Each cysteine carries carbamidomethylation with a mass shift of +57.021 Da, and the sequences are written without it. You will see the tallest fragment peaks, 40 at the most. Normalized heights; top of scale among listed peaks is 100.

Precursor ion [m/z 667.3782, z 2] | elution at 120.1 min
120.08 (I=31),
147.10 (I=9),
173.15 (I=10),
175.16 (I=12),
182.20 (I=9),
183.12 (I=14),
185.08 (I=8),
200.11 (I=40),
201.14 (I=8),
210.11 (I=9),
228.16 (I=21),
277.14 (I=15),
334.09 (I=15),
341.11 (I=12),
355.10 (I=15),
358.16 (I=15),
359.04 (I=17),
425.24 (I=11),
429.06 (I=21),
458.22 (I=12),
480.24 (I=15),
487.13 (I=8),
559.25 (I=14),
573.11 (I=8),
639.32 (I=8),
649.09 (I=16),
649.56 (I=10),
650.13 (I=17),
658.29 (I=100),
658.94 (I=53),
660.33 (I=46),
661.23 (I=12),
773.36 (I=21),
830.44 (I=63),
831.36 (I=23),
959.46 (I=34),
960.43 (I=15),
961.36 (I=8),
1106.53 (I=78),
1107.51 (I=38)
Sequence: QVFEGLTTGLLR, almost certain
Monoisotopic mass: 1332.7402 Da
Mass error: +1.3 ppm
From protein: S phase cyclin A-associated protein in the ER (Scaper, F8VQ70)
Position in protein: 1043-1054
Taxon: Mus musculus
Order not fixed by the main ion series: Q1-V2, G9-L11
Explained peaks:
120.08 (I=31) "Imm-F",
147.10 (I=9) "n/a",
173.15 (I=10) "n/a",
175.16 (I=12) "y1+",
182.20 (I=9) "n/a",
183.12 (I=14) "n/a",
185.08 (I=8) "n/a",
200.11 (I=40) "a2+",
201.14 (I=8) "n/a",
210.11 (I=9) "b2-H2O+",
228.16 (I=21) "b2+",
277.14 (I=15) "n/a",
334.09 (I=15) "n/a",
341.11 (I=12) "n/a",
355.10 (I=15) "n/a",
358.16 (I=15) "b3-NH3+",
359.04 (I=17) "n/a",
425.24 (I=11) "n/a",
429.06 (I=21) "n/a",
458.22 (I=12) "y4+",
480.24 (I=15) "y9++",
487.13 (I=8) "b4-NH3+",
559.25 (I=14) "y5+",
573.11 (I=8) "n/a",
639.32 (I=8) "n/a",
649.09 (I=16) "n/a",
649.56 (I=10) "n/a",
650.13 (I=17) "n/a",
658.29 (I=100) "precursor-H2O++",
658.94 (I=53) "n/a",
660.33 (I=46) "y6+",
661.23 (I=12) "y6+ 13C",
773.36 (I=21) "y7+",
830.44 (I=63) "y8+",
831.36 (I=23) "y8+ 13C",
959.46 (I=34) "y9+",
960.43 (I=15) "y9+ 13C",
961.36 (I=8) "n/a",
1106.53 (I=78) "y10+",
1107.51 (I=38) "y10+ 13C"

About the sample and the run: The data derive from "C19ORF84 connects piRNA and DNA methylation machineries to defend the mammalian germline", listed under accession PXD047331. This one is from Mus musculus. The study examines how the piRNA pathway directs DNA methylation of young transposons in the male mouse germline, identifying C19ORF84 as a partner of SPOCD1 that links it to the de novo methylation machinery. Immunoprecipitation-mass spectrometry of tagged germline proteins was used to define interactors; this run is an HA-tagged DNMT3L pull-down. Enzymatic digestion was performed using trypsin. Tandem mass spectra were obtained on Orbitrap Fusion Lumos by means of HCD fragmentation. Expect fragment mass errors of up to 0.5 m/z.